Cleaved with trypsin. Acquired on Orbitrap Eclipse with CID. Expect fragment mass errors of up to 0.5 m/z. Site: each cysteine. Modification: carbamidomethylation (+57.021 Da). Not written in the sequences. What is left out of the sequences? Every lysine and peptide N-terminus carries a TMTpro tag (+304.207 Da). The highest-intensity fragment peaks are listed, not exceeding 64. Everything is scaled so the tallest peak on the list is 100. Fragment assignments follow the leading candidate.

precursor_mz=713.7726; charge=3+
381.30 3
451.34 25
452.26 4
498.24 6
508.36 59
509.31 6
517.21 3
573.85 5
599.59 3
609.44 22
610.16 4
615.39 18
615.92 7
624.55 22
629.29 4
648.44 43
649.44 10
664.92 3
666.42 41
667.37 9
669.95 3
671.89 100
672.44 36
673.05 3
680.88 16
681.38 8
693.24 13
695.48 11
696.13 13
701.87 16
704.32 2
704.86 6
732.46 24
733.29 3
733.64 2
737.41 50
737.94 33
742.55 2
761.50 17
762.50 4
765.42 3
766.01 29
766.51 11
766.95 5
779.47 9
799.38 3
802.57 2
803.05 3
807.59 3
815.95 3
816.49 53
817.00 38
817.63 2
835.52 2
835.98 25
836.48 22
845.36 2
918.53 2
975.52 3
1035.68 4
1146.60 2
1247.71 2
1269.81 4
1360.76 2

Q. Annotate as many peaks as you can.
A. 451.34: y1 +K, 508.36: y2 +G, 609.44: y3 +T, 666.42: y4 +G, 779.47: y5 +I, 732.46: b4, 1146.60: b8, 573.85: b8++, 1247.71: b9 +T, 624.55: b9++, 1360.76: b10 +L, 680.88: b10++, 737.41: b11++ +I, 766.01: b12++ +G, 816.49: b13++ +T, 648.44: y4-H2O, 761.50: y5-H2O, 695.48: y11-H2O++, 671.89: b10-H2O++, 807.59: b13-H2O++, 835.98: b14-H2O++, 615.39: b3-H2O or b9-H2O++, 452.26: y1 13C, 509.31: y2 13C, 667.37: y4 13C, 733.29: b4 13C

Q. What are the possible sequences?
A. QSIVPGFLTLIGTGK
Posterior probability: 0.99